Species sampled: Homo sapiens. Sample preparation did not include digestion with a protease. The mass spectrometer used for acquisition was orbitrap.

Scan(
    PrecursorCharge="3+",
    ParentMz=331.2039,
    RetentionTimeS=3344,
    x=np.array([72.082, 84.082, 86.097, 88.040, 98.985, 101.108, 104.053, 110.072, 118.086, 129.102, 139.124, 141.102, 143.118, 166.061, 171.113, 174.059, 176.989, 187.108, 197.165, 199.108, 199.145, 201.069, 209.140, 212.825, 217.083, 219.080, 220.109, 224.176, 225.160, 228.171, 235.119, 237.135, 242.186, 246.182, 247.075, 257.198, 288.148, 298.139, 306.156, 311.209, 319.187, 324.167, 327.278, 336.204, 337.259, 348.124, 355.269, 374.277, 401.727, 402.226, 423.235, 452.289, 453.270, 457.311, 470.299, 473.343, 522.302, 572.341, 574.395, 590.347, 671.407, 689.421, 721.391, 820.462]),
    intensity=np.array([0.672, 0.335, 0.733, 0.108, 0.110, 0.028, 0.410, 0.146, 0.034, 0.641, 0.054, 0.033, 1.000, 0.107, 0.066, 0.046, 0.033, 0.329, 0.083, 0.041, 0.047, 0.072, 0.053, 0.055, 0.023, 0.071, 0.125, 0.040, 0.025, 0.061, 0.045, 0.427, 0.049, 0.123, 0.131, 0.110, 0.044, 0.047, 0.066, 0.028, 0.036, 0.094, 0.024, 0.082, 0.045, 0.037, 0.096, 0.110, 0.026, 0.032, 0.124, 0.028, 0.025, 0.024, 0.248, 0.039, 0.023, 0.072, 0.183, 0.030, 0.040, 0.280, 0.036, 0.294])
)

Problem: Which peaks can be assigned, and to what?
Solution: y2 +PA (187.11); y3 +H (324.17); y4 +V (423.24); y5 +V (522.30); b2 +KL (242.19); b3 +L (355.27); b4 +D (470.30); y3-H2O (306.16); b2-H2O (224.18); b2-NH3 (225.16); b3-H2O (337.26); b4-H2O (452.29); b4-NH3 (453.27); a1 (101.11); a3 (327.28); VVH internal (336.20); Imm-V (72.08); Imm-K-NH3 (84.08); Imm-L/I (86.10); Imm-D (88.04); Imm-H (110.07)

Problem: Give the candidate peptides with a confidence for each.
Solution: KLLDVVHPA, 0.99